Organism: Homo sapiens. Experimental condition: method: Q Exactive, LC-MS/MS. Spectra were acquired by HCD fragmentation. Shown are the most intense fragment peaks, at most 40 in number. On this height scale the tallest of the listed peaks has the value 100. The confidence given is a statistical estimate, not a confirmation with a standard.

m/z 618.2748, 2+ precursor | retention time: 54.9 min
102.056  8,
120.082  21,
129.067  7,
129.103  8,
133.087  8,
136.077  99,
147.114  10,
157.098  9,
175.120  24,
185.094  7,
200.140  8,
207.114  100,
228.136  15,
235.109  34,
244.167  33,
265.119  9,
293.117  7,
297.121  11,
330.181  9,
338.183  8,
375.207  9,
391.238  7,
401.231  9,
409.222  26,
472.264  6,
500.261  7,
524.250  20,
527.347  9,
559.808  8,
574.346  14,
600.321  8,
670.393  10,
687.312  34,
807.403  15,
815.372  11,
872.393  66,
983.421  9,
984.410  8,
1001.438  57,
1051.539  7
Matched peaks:
102.056  immonium E
136.077  immonium Y
175.120  y1
207.114  a2
235.109  b2
265.119  internal YE-CO
293.117  internal YE
338.183  y2
409.222  y3
524.250  y4
687.312  y5
815.372  y6
872.393  y7
983.421  y8-H2O
984.410  y8-NH3
1001.438  y8
Best candidate: AYEGQYDAYR [99%]
Mods: none
Chemical formula: C55H74N14O19
Bonds covered: 8 of 9
Neutral mass: 1234.535 Da